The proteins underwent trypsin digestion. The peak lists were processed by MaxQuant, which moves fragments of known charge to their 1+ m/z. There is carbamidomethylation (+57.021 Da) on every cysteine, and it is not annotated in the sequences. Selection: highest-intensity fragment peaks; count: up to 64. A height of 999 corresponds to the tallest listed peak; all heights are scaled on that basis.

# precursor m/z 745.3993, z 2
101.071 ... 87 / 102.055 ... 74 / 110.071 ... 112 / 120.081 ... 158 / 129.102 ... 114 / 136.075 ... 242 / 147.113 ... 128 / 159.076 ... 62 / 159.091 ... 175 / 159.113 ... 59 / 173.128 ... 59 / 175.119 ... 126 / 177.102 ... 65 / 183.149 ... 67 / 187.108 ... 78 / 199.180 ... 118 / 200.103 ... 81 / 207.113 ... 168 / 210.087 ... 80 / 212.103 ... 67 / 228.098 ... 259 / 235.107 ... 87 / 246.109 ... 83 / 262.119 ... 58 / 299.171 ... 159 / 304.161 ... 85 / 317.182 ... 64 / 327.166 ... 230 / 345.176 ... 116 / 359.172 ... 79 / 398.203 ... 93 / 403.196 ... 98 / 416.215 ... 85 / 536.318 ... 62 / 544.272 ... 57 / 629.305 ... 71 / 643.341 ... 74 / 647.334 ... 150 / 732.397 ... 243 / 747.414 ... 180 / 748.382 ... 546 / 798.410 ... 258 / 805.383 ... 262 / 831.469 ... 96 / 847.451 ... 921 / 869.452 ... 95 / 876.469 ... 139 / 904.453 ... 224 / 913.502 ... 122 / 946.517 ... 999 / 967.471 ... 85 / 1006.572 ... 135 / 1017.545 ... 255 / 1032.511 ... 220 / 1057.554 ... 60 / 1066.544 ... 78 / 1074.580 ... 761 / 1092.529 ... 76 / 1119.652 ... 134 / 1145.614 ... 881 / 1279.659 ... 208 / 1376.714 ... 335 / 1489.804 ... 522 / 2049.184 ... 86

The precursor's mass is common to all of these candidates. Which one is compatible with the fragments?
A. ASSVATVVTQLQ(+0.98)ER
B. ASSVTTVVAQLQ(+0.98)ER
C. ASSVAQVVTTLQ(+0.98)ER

C

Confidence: 0.95
Assignments: 175.119 y1 | 304.161 y2 | 647.334 y5 | 748.382 y6 | 847.451 y7 | 946.517 y8 | 1074.580 y9 | 1145.614 y10 | 159.076 b2 | 246.109 b3 | 345.176 b4 | 416.215 b5 | 544.272 b6 | 643.341 b7 | 1057.554 y9-17 | 228.098 b3-18 | 327.166 b4-18 | 398.203 b5-18 | 317.182 a4 | 159.113 int SV-28 | 187.108 int SV | 200.103 int AQ | 299.171 int VAQ | 101.071 immonium Q | 102.055 immonium E